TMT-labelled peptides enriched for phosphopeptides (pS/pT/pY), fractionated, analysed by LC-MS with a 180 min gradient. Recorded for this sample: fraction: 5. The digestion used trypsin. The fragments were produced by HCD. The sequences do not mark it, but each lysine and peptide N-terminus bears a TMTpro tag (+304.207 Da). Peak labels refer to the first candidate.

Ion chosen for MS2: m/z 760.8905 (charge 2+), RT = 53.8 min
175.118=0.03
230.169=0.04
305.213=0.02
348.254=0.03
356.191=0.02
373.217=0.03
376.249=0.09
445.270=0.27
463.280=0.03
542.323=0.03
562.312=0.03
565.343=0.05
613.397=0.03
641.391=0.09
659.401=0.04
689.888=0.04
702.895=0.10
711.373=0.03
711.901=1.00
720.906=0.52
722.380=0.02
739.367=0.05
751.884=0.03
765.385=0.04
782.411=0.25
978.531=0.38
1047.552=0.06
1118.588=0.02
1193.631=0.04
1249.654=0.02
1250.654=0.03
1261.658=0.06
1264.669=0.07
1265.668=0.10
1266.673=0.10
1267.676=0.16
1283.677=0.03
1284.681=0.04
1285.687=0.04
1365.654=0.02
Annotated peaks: 711.901 [prec-H3PO4²⁺] | 978.531 [y10] | 445.270 [b2-H3PO4] | 782.411 [y8] | 641.391 [b4-H3PO4] | 376.249 [b1] | 1047.552 [y11-H3PO4] | 739.367 [b4] | 765.385 [y8-NH3] | 175.118 [y1] | 373.217 [y3] | 751.884 [prec-H2O²⁺] | 711.373 [a4] | 542.323 [b3-H3PO4] | 348.254 [a1] | 356.191 [y3-NH3] | 305.213 [cleaved tag]
Shortlist:
1. AS[Phospho]PVPGPGTPTR | firm, 99%
Modifications: phosphorylation on S2; Chemical formula: C57[13C]7H107N16[15N]2O22P; Calculated mass: 1519.7720 Da; Matched intensity: 60%; Bond coverage: 5 of 11; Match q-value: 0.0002; Order taken from the database: P3-V4, P5-T9, P10-T11